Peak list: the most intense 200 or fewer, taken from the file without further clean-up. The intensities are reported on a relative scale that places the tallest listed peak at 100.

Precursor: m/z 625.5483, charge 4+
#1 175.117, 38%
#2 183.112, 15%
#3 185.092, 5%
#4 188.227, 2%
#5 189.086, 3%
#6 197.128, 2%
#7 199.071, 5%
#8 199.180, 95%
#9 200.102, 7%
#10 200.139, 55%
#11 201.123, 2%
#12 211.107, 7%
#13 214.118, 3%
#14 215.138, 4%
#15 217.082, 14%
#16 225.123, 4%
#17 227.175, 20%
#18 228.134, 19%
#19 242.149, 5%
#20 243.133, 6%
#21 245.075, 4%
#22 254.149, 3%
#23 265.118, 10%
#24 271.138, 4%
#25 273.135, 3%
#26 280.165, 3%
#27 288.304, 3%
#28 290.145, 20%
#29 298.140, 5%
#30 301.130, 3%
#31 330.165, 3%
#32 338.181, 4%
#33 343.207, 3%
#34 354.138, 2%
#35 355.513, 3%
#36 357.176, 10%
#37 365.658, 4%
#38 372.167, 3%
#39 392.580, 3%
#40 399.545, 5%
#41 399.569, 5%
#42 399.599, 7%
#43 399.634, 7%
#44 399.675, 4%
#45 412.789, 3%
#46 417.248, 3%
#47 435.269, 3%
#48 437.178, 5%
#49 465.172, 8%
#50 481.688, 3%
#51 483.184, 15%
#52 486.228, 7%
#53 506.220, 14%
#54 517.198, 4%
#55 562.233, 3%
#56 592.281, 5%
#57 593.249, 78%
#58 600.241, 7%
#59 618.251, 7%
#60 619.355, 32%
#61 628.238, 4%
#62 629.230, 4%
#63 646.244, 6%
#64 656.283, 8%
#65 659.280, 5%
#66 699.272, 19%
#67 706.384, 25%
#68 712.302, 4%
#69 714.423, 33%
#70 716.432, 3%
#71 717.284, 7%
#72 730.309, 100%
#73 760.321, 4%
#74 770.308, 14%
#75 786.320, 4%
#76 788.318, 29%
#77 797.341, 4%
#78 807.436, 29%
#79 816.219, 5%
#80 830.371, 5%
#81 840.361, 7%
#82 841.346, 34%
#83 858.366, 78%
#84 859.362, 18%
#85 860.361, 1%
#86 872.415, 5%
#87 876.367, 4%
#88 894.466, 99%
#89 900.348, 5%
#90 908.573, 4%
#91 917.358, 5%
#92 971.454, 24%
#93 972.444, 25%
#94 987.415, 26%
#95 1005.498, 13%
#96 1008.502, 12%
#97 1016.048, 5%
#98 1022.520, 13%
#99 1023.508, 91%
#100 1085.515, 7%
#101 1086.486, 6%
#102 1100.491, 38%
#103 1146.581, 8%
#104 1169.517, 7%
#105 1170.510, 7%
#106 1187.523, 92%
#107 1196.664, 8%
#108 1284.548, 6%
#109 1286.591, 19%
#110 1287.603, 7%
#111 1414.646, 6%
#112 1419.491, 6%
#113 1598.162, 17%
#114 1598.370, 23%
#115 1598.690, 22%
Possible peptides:
1. LIETDHYAAAQVSELQHSSEDR	99%
Calculated monoisotopic mass: 2498.1674 Da
Error: -1.3 ppm
Matched intensity: 53%
Bonds covered: 13 of 21
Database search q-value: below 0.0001
Protein match: Spectrin alpha chain (A0A5K4F8H0)
Residues: 535-556
Measured neutral mass: 2498.164 Da
Stretches of unproven order: E3-Y7, S19-E20
Fragment assignments: 175.12 y1 | 290.15 y2 | 506.22 y4 | 593.25 y5 | 730.31 y6 | 365.66 y6²⁺ | 858.37 y7 | 971.45 y8 | 486.23 y8²⁺ | 1100.49 y9 | 1187.52 y10 | 1286.59 y11 | 1414.65 y12 | 227.18 b2 | 872.42 b7 | 1085.52 b10 | 712.30 y6-H2O | 840.36 y7-H2O | 841.35 y7-NH3 | 1169.52 y10-H2O | 199.18 a2 | 189.09 internal TD-CO | 199.07 internal TD-H2O | 200.10 internal AQ | 200.14 internal QV-CO | 214.12 internal AAA | 215.14 internal IE-CO | 217.08 internal TD | 225.12 internal IE-H2O | 228.13 internal QV | 242.15 internal LQ | 243.13 internal IE | 245.08 internal ED | 271.14 internal AAQ | 273.14 internal HY-CO | 301.13 internal HY | 330.17 internal SEL | 354.14 internal TDH | 372.17 internal HYA | 483.18 internal ETDH | 517.20 internal TDHY | 859.36 y7 isotope | 860.36 y7 2nd isotope | 1287.60 y11 isotope

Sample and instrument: The material is from Schistosoma mansoni. Experimental condition: material: esophageal fragment of adult worm; time: adult, 45 days after mouse infection. Enzymatic digestion was performed using trypsin. Measurements were performed with Q Exactive HF as the instrument.